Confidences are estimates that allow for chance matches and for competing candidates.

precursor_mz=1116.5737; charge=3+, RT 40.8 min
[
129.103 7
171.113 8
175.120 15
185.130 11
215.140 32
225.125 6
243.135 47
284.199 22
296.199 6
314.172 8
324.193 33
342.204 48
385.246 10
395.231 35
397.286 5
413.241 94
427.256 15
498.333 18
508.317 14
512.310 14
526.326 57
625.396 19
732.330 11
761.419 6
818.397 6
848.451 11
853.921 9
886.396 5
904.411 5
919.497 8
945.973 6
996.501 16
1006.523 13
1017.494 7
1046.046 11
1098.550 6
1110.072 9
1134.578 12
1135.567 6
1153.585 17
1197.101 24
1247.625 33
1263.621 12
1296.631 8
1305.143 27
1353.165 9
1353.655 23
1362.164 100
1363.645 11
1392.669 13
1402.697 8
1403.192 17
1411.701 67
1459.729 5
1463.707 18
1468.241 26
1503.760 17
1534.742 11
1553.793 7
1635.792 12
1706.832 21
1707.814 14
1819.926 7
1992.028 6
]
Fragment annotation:
175.12	y1
761.42	y6
848.45	y7
919.50	y8
1006.52	y9
1134.58	y10
1263.62	y11
1392.67	y12
1463.71	y13
1534.74	y14
1635.79	y15
818.40	y15 2+
1706.83	y16
853.92	y16 2+
1819.93	y17
945.97	y18 2+
996.50	y19 2+
1046.05	y20 2+
1110.07	y21 2+
1153.59	y22 2+
1197.10	y23 2+
1247.63	y24 2+
1305.14	y25 2+
1362.16	y26 2+
1411.70	y27 2+
1468.24	y28 2+
1503.76	y29 2+
243.14	b2
342.20	b3
413.24	b4
526.33	b5
625.40	b6
1296.63	y25-NH3 2+
1353.17	y26-H2O 2+
1353.66	y26-NH3 2+
1402.70	y27-H2O 2+
1403.19	y27-NH3 2+
1459.73	y28-NH3 2+
225.13	b2-H2O
324.19	b3-H2O
395.23	b4-H2O
508.32	b5-H2O
215.14	a2
385.25	a4
498.33	a5
171.11	internal VA
185.13	internal AL
284.20	internal IVA
397.29	internal IVAL
Ranked matches:
1. EIVALVNDTSSQVTAIATAAEEQSASSEEIKR [0.99]
Monoisotopic mass: 3346.6740 Da
Intensity explained: 89%
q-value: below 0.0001
From protein: Methyl-accepting chemotaxis protein (DVU_0935, Q72DJ4)
Residues: 764-795
Species: Nitratidesulfovibrio vulgaris
Stretches of unproven order: E1-I2, S27-K31

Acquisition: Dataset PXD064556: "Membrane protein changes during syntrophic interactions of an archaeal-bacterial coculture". Species listed for the study: Nitratidesulfovibrio vulgaris str. Hildenborough and Methanococcus maripaludis S2. The sample: material: whole cells; medium: CCMA medium, anaerobic, 37 °C; time: stationary phase. The proteins were cleaved with trypsin. Mass spectrometer: Orbitrap Exploris 480. Fragmentation method: HCD.